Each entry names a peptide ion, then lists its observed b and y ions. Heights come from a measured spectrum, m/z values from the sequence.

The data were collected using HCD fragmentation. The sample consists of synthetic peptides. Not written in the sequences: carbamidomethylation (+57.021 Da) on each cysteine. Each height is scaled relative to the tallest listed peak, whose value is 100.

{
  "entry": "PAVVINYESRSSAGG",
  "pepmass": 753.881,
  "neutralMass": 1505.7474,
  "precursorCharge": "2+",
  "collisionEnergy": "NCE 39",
  "mz_values": [169.097, 268.166, 1140.528, 1027.444, 621.295, 367.234, 1239.596, 913.401, 750.338, 1338.665, 1409.702, 534.263, 133.061, 204.098],
  "intensity_values": [100, 70, 19, 18, 16, 15, 12, 8, 6, 4, 3, 2, 1, 1],
  "ion": ["b2+", "b3+", "y11+", "y10+", "y7+", "b4+", "y12+", "y9+", "y8+", "y13+", "y14+", "y6+", "y2+", "y3+"]
}

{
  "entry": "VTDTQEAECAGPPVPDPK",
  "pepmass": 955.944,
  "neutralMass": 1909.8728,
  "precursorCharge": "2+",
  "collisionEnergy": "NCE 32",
  "mz_values": [244.166, 456.245, 749.419, 806.441, 1237.588, 1037.508, 1166.551, 877.478, 1366.631, 417.198, 674.299, 201.123, 316.150, 545.257, 652.366, 745.336, 874.379, 147.113, 1494.689, 359.193, 1034.410, 1105.447, 1162.468, 555.314],
  "intensity_values": [100, 72, 40, 36, 26, 22, 19, 17, 16, 10, 9, 8, 7, 7, 7, 5, 5, 4, 4, 3, 3, 3, 3, 2],
  "ion": ["y2+", "y4+", "y7+", "y8+", "y12+", "y10+", "y11+", "y9+", "y13+", "b4+", "b6+", "b2+", "b3+", "b5+", "y6+", "b7+", "b8+", "y1+", "y14+", "y3+", "b9+", "b10+", "b11+", "y5+"]
}

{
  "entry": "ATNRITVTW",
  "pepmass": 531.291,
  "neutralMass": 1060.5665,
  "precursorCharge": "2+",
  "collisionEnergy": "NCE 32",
  "mz_values": [205.097, 306.145, 756.436, 857.484, 657.368, 443.236, 556.320, 889.489, 429.246, 173.092, 329.188, 378.722, 405.213, 990.537],
  "intensity_values": [100, 88, 81, 72, 38, 17, 11, 9, 7, 5, 4, 1, 1, 1],
  "ion": ["y1+", "y2+", "b7+", "b8+", "b6+", "b4+", "b5+", "y7+", "b8++", "b2+", "b6++", "b7++", "y3+", "y8+"]
}

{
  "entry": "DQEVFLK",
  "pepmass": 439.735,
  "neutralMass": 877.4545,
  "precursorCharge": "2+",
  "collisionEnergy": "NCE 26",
  "mz_values": [635.376, 147.113, 244.093, 407.265, 260.197, 506.334, 373.135],
  "intensity_values": [100, 53, 52, 47, 42, 40, 21],
  "ion": ["y5+", "y1+", "b2+", "y3+", "y2+", "y4+", "b3+"]
}

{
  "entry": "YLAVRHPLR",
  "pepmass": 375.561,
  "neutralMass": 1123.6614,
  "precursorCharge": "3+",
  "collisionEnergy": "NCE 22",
  "mz_values": [424.764, 481.306, 193.132, 277.155, 389.246, 385.256, 175.119, 370.714],
  "intensity_values": [100, 41, 5, 5, 5, 4, 3, 2],
  "ion": ["y7++", "y8++", "y3++", "b2+", "y6++", "y3+", "y1+", "b6++"]
}

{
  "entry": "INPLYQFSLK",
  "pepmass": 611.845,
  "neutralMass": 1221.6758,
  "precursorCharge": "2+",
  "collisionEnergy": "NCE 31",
  "mz_values": [995.556, 498.282, 785.419, 228.134, 898.503, 494.297, 622.356, 147.113, 347.229, 325.187, 555.303, 1109.599, 260.197, 963.493],
  "intensity_values": [100, 98, 60, 32, 22, 12, 12, 6, 6, 5, 4, 4, 3, 1],
  "ion": ["y8+", "y8++", "y6+", "b2+", "y7+", "y4+", "y5+", "y1+", "y3+", "b3+", "y9++", "y9+", "y2+", "b8+"]
}

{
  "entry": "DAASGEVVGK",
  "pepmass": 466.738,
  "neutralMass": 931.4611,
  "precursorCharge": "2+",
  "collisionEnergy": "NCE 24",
  "mz_values": [675.367, 746.404, 187.071, 588.335, 258.108, 204.134, 373.706, 303.203, 345.140, 402.271, 531.314, 630.273, 338.187, 409.224, 531.205],
  "intensity_values": [100, 95, 77, 42, 30, 15, 11, 8, 8, 5, 4, 3, 2, 1, 1],
  "ion": ["y7+", "y8+", "b2+", "y6+", "b3+", "y2+", "y8++", "y3+", "b4+", "y4+", "y5+", "b7+", "y7++", "y9++", "b6+"]
}

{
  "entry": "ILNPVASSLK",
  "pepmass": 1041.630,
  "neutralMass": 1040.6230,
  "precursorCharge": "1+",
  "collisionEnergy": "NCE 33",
  "mz_values": [782.441, 227.175, 815.462, 895.525, 260.197, 147.113, 928.546, 341.218],
  "intensity_values": [100, 90, 72, 56, 52, 19, 18, 9],
  "ion": ["b8+", "b2+", "y8+", "b9+", "y2+", "y1+", "y9+", "b3+"]
}